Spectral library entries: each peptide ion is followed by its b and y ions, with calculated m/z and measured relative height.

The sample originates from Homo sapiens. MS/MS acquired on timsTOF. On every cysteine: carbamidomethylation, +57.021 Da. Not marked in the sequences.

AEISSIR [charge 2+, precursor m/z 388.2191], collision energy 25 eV
288.203: 17 y2
375.235: 21 y3
462.267: 100 y4
575.351: 99 y5
704.394: 23 y6

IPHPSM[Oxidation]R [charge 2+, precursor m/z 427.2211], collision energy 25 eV
211.144: 71 b2
322.154: 54 y2
348.203: 80 b3
409.186: 62 y3
506.239: 100 y4
643.298: 60 y5
679.323: 35 b6
740.351: 37 y6

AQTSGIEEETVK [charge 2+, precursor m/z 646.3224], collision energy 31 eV
558.288: 34 b6
605.314: 76 y5
734.357: 38 y6
847.441: 76 y7
904.462: 100 y8
945.416: 11 b9
991.494: 55 y9
1092.542: 44 y10

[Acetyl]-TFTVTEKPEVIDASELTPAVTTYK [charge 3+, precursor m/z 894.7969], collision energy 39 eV
291.134: 10 b2
310.176: 28 y2
390.219: 14 y7++
392.182: 15 b3
411.224: 10 y3
440.742: 10 y8++
491.250: 11 b4
512.271: 27 y4
538.269: 11 b9++
587.803: 11 b10++
592.298: 16 b5
605.322: 15 y11++
611.340: 13 y5
644.345: 12 b11++
682.377: 13 y6
698.354: 19 y13++
701.859: 31 b12++
721.340: 2 b6
737.377: 39 b13++
754.896: 13 y14++
779.430: 100 y7
780.893: 20 b14++
845.415: 11 b15++
849.435: 18 b7
880.477: 39 y8
901.957: 10 b16++
952.480: 21 b17++
981.525: 3 y18++
993.562: 27 y9
1036.525: 9 b19++
1046.046: 11 y19++
1075.531: 12 b9
1096.570: 14 y20++
1122.604: 15 y10
1146.104: 8 y21++
1174.599: 14 b10
1196.628: 13 y22++
1209.636: 9 y11
1268.639: 7 b23++
1280.673: 8 y12
1287.683: 15 b11
1395.700: 8 y13
1402.710: 6 b12
1473.747: 14 b13
1560.779: 11 b14

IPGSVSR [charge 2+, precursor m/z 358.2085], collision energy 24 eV
262.151: 22 y2
361.219: 18 y3
448.251: 50 y4
505.273: 100 y5
602.326: 70 y6

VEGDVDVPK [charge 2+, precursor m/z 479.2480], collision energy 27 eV
229.118: 22 b2
343.234: 2 y3
458.261: 11 y4
557.329: 32 y5
615.262: 17 b6
729.378: 100 y7
858.420: 13 y8

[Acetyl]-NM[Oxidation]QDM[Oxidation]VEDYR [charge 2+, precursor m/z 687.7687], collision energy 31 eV
304.096: 100 b2
338.182: 62 y2
432.155: 71 b3
453.209: 84 y3
547.182: 23 b4
582.252: 80 y4
681.320: 54 y5
694.217: 60 b5
828.356: 43 y6
943.383: 96 y7
1037.355: 51 b8
1071.441: 39 y8
1200.418: 62 b9

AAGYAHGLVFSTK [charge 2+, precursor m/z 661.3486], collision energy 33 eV
335.193: 97 y3
571.262: 83 b6
628.284: 100 b7
751.435: 67 y7
840.436: 66 b9
888.494: 11 y8
959.531: 86 y9
987.505: 67 b10
1175.584: 27 b12
1179.616: 42 y11